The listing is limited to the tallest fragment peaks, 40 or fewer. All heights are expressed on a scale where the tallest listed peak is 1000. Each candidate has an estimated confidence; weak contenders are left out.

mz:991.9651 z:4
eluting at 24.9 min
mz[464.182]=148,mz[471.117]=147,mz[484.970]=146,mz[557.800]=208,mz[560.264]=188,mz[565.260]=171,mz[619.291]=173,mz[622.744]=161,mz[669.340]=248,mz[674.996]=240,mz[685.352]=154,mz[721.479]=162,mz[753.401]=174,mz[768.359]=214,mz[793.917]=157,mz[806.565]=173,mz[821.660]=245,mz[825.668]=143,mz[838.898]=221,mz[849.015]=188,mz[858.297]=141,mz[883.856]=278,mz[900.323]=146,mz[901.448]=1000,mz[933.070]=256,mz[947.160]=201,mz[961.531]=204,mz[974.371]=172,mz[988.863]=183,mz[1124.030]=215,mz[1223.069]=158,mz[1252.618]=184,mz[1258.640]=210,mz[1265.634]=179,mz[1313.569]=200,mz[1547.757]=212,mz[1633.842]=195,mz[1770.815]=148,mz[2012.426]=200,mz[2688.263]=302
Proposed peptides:
#1 KFEAGFTAGVNDVSEDIDVLSSYVGSFNDPSAGQSQAR (0.60)
Explained peaks: 901.448 y9, 2688.263 b26, 768.359 b15-NH3^2, 619.291 b12^2, 1223.069 b23^2, 1770.815 y17

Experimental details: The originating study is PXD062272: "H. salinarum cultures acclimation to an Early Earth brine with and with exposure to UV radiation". The sample was sourced from Halobacterium salinarum NRC-1. Conditions of this sample: strain: NRC-1; material: cell envelope extract; extract: cell envelope proteins, tryptic digest. Digestion: trypsin. These spectra were measured on maXis.